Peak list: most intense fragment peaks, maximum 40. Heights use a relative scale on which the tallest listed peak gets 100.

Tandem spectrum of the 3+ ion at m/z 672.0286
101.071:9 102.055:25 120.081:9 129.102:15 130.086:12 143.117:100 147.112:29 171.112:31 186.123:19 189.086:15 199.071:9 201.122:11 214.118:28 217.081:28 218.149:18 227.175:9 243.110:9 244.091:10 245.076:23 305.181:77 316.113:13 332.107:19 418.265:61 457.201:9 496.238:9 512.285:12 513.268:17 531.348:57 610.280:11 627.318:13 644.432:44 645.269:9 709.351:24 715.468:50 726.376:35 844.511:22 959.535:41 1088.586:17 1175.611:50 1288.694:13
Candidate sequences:
* GIQ(+0.98)NVNVLSEDEALLLSAK (0.75)
* GIQN(+0.98)VNVLSEDEALLLSAK (0.25)
Neutral mass: 2013.064 Da
Marked peaks, taking the likeliest candidate:
m/z 102.055: imm E
m/z 129.102: y1-H2O
m/z 130.086: y1-NH3
m/z 143.117: a2
m/z 147.112: y1
m/z 171.112: b2
m/z 186.123: int(NV-CO)
m/z 189.086: int(SE-CO)
m/z 199.071: int(SE-H2O)
m/z 201.122: y2-NH3
m/z 214.118: int(NV)
m/z 217.081: int(SE)
m/z 218.149: y2
m/z 227.175: int(LL)
m/z 244.091: int(Q(+0.98)N)
m/z 245.076: int(ED)
m/z 305.181: y3
m/z 316.113: int(DEA)
m/z 332.107: int(SED)
m/z 418.265: y4
m/z 457.201: int(Q(+0.98)NVN)
m/z 496.238: b5-NH3
m/z 513.268: b5
m/z 531.348: y5
m/z 610.280: b6-NH3
m/z 644.432: y6
m/z 709.351: b7-NH3
m/z 715.468: y7
m/z 726.376: b7
m/z 844.511: y8
m/z 959.535: y9
m/z 1088.586: y10
m/z 1175.611: y11
m/z 1288.694: y12

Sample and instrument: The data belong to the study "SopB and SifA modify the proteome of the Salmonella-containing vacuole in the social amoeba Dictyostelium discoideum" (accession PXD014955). Organisms in this study: Dictyostelium discoideum and Salmonella enterica subsp. enterica serovar Typhimurium str. 14028S. The protease used was trypsin. The spectra come from Q Exactive, and fragmentation was by HCD.